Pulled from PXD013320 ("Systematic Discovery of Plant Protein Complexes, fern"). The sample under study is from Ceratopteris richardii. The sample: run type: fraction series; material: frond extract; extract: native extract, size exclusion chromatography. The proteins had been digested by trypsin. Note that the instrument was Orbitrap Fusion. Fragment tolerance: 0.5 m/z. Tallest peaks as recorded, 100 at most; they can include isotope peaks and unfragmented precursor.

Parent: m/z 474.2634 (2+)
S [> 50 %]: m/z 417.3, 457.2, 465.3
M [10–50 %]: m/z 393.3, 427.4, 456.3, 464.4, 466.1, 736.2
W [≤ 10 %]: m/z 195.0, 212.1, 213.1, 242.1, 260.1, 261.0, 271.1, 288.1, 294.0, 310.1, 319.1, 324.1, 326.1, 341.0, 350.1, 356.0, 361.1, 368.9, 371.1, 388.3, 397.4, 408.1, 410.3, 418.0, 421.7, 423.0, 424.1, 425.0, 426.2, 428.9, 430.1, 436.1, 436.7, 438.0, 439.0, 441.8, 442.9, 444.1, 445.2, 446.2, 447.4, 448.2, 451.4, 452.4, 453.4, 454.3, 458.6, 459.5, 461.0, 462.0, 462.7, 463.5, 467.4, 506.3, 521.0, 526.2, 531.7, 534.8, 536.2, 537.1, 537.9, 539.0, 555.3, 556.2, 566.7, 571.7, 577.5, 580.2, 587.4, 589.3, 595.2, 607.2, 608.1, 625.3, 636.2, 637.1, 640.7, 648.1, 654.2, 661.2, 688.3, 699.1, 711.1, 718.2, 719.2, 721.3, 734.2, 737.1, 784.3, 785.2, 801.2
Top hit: NPETIVFK (high)
Modified residues: none | Molecular formula: C44H70N10O13 | Cleavages seen: 6 of 7 | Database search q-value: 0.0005 | From protein: Uncharacterized protein (KP509_35G007700, A0A8T2QE97) | Position in protein: 128-135 | Protein's organism: Ceratopteris richardii | Neutral mass: 946.512 Da | Residues whose order the peaks leave open: F7-K8
Labelled peaks:
465.3,parent-H2O++
417.3,y7++
736.2,y6
393.3,y3
718.2,y6-H2O
607.2,y5
294.0,y2
737.1,y6 13C
195.0,b2-NH3
506.3,y4
212.1,b2
425.0,b4-NH3
784.3,b7-NH3
636.2,b6-H2O
608.1,y5 13C
654.2,b6
341.0,b3
785.2,b7-NH3 13C